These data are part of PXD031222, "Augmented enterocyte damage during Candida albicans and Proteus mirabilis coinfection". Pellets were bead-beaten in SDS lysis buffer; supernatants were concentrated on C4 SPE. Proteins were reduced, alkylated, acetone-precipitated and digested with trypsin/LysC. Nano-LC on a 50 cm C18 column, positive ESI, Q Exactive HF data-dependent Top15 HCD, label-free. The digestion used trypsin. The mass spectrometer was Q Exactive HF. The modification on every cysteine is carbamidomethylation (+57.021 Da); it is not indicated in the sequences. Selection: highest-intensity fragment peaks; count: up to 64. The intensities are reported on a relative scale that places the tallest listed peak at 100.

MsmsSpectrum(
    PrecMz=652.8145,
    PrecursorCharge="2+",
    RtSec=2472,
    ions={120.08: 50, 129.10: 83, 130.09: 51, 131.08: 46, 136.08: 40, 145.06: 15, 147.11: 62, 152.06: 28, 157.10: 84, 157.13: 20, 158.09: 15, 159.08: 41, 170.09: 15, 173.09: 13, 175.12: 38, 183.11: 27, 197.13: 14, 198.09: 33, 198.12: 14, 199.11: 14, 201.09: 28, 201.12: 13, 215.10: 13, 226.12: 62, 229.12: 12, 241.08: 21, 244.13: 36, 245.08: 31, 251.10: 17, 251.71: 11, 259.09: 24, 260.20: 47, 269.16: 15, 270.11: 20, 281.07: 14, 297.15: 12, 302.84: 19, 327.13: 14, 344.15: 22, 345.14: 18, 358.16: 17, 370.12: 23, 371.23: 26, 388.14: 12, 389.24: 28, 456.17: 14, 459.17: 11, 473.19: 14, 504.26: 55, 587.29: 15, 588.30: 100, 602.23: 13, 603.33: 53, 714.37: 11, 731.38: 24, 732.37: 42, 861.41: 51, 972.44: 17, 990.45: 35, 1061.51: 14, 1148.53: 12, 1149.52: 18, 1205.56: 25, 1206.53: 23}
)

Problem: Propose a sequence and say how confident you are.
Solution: VGSAEEEVDELK - 99%

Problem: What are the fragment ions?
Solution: [(157.10, "b2"), (129.10, "a2"), (147.11, "y1"), (226.12, "b3-H2O"), (504.26, "y4"), (603.33, "y5"), (861.41, "y7"), (130.09, "y1-NH3"), (260.20, "y2"), (131.08, "int. SA-CO"), (732.37, "y6"), (159.08, "int. SA"), (244.13, "b3"), (990.45, "y8"), (245.08, "int. DE"), (201.09, "int. AE"), (389.24, "y3"), (371.23, "y3-H2O"), (1205.56, "y11"), (259.09, "int. EE"), (370.12, "int. EEE-H2O"), (344.15, "int. EVD"), (241.08, "int. EE-H2O"), (345.14, "int. GSAE"), (358.16, "int. EEV"), (145.06, "int. GS"), (473.19, "int. EEVD"), (1061.51, "y9"), (201.12, "int. EV-CO"), (215.10, "int. VD"), (173.09, "int. AE-CO"), (229.12, "int. EV"), (1148.53, "y10"), (297.15, "b4-H2O"), (388.14, "int. EEE"), (459.17, "int. AEEE"), (714.37, "y6-H2O")]

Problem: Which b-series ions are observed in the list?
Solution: b2 and b3.

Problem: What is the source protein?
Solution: Chromosome partition protein (mukB, B4ET39, Proteus mirabilis), residues 385 to 396.